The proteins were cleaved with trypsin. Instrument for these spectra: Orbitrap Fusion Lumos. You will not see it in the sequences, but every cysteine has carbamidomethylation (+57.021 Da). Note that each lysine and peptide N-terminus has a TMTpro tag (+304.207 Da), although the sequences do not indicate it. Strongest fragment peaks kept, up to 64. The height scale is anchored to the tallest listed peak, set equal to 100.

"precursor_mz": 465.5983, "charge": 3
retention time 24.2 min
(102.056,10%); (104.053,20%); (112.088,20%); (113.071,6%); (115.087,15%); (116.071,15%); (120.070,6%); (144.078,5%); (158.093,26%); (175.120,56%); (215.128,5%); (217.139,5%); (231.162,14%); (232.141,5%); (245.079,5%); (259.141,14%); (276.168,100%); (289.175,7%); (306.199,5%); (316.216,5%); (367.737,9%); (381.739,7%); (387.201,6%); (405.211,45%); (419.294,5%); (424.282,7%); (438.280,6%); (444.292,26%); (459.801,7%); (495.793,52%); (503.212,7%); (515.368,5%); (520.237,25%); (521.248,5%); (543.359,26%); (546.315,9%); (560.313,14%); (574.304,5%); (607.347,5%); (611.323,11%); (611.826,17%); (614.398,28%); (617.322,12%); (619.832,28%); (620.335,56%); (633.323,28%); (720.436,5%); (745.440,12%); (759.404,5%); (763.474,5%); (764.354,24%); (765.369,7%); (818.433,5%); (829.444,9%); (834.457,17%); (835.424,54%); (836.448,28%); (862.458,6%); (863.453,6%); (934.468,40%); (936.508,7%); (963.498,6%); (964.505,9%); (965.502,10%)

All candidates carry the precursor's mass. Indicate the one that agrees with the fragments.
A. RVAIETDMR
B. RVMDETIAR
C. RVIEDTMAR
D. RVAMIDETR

Select D (RVAMIDETR). Matching b and y ions: 5 for A, 3 for B, 3 for C and 13 for D.

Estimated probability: 99%
Ions assigned:
- 102.056: imm(E)
- 104.053: imm(M)
- 112.088: imm(R-17)
- 158.093: y1-17
- 175.120: y1
- 231.162: b1(2+)
- 245.079: internal-DE
- 259.141: y2-17
- 276.168: y2
- 316.216: b3(2+)
- 381.739: b4(2+)
- 387.201: y3-18
- 405.211: y3
- 438.280: b5(2+)
- 495.793: b6(2+)
- 503.212: y4-17
- 520.237: y4
- 543.359: b2-17
- 560.313: b7(2+)
- 614.398: b3-17
- 633.323: y5
- 745.440: b4-17
- 764.354: y6
- 934.468: y8